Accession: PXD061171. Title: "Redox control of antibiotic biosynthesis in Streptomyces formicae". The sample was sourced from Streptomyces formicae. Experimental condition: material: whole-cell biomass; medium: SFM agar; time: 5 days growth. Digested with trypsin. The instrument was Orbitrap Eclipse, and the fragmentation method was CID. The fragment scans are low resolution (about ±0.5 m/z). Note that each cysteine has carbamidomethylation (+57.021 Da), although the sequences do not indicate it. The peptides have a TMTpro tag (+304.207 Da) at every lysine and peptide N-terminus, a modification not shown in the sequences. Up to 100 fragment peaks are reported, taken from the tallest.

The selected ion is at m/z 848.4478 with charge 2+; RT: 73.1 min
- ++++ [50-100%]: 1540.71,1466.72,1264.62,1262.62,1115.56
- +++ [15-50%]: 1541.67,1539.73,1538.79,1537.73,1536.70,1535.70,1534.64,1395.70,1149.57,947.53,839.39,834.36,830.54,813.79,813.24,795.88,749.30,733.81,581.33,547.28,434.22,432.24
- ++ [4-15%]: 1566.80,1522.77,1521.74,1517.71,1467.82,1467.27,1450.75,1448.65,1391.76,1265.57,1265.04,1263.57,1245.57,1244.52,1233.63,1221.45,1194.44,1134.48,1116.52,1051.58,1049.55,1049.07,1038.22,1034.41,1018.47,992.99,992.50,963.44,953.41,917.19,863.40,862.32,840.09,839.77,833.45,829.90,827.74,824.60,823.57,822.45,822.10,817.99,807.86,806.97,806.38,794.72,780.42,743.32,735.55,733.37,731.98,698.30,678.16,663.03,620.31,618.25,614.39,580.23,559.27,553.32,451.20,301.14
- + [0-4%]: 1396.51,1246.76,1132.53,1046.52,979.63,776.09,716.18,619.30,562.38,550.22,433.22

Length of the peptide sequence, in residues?
13 residues.

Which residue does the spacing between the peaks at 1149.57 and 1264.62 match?
The separation is 115.05, consistent with aspartate (D) at residue mass 115.03.

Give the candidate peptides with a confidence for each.
EFPGVLSDDSVAR
Conf.: confident, 99%

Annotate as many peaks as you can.
mz,ion
1115.56,y11
1262.62,y12
1264.62,b9
581.33,b2
432.24,y4
1149.57,b8
547.28,y5
434.22,b1
834.36,b5
839.39,p-H2O²⁺
749.30,y7
947.53,b6
1521.74,b12
1263.57,y12 M+1
862.32,y8
553.32,a2
1245.57,y12-NH3
806.38,a5
1116.52,y11 M+1
1450.75,b11
1018.47,y10
863.40,y8 M+1
1522.77,b12 M+1
1244.52,y12-H2O
433.22,y4 M+1
1246.76,y12-NH3 M+1

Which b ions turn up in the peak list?
b1, b2, b5, b6, b8, b9, b11 and b12.

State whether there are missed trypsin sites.
It has none.